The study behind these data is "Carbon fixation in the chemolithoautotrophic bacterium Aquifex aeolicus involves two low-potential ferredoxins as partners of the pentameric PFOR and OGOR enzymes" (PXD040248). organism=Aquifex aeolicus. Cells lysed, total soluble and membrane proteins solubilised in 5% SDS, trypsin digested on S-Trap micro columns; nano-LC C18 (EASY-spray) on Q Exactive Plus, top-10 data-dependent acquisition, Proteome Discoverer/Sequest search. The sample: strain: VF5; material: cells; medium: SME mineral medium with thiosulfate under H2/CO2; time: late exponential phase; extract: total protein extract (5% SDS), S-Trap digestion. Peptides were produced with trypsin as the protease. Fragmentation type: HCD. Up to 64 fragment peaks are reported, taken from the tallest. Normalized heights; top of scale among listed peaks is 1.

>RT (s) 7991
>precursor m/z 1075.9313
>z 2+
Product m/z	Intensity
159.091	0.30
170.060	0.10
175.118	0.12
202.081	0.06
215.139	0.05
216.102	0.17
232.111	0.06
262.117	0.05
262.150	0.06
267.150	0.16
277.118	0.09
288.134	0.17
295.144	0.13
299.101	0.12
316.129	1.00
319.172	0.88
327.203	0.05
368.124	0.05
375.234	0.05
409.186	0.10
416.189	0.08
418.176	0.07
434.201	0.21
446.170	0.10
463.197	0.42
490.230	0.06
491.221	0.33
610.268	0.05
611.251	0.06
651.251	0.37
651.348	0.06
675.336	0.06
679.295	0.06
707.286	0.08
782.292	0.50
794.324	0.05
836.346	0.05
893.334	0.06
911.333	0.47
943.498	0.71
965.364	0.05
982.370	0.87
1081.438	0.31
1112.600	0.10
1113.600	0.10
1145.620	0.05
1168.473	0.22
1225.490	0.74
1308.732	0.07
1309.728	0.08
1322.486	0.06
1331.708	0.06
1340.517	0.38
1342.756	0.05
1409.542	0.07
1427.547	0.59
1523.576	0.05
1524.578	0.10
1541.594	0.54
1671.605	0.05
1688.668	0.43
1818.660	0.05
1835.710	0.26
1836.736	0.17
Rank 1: WEFFNSDGSVAEMC[Carbamidomethyl]GN[Deamidated]GSR
Conf.: 99%
Modifications: carbamidomethylation on C14 and deamidation on N16; Chemical formula: C90H127N25O33S2; Monoisotopic mass: 2149.8470 Da; Error: +0.5 ppm; Matched intensity: 76%; Backbone bonds with an ion: 17 of 18; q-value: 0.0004; Protein match: Diaminopimelate epimerase (dapF, O67693); Neutral mass: 2149.848 Da
Assignments: 316.129 (b2), 319.172 (y3), 982.370 (y9), 1225.490 (y12), 1427.547 (y14), 1541.594 (y15), 782.292 (y7), 911.333 (y8), 1688.668 (y16), 463.197 (b3), 1340.517 (y13), 651.251 (y6), 491.221 (y5), 1081.438 (y10), 159.091 (W immonium), 1168.473 (y11), 434.201 (y4), 288.134 (a2), 267.150 (internal FF-CO), 295.144 (internal FF), 175.118 (y1), 1524.578 (y15-NH3), 409.186 (internal FFN), 277.118 (internal EF), 416.189 (y4-H2O), 707.286 (b5-NH3), 1409.542 (y14-H2O), 202.081 (internal NS), 262.150 (y2), 262.117 (internal FN), 610.268 (b4), 1523.576 (y15-H2O)